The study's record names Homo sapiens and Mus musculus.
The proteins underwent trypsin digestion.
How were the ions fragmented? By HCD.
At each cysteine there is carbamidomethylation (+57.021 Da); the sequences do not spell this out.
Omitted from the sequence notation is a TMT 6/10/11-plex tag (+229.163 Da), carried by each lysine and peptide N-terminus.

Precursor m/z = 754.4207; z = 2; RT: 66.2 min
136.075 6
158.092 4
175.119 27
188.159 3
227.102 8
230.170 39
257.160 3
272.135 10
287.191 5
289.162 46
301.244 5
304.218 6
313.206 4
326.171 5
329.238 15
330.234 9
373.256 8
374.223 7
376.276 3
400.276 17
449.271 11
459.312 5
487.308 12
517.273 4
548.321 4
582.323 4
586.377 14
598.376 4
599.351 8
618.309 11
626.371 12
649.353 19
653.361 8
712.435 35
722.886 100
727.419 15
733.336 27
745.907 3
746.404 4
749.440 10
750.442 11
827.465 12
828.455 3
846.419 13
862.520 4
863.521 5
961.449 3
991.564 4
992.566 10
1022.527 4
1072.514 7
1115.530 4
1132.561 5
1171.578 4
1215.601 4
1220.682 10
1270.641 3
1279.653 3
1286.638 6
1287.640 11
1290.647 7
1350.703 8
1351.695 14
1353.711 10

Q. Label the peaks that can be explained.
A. 175.12 = y1 +R, 289.16 = y2 +N, 517.27 = y4 +ID, 287.19 = b1 +G, 374.22 = b2 +S, 487.31 = b3 +I, 586.38 = b4 +V, 749.44 = b5 +Y, 862.52 = b6 +L, 991.56 = b7 +E, 158.09 = y1-NH3, 272.14 = y2-NH3, 459.31 = a3, 745.91 = p-NH3^2, 136.08 = imm(Y), 230.17 = cleaved tag, 746.40 = p-NH3^2 13C

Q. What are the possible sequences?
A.
* GSIVYLEIDNR, near certain

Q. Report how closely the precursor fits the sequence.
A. Theoretical m/z 754.4195; mass error +1.6 ppm.

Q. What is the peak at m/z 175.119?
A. The ion y1 gives the peak at m/z 175.119; it corresponds to the last residue (R), charge 1+.

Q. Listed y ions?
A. y1, y2 and y4.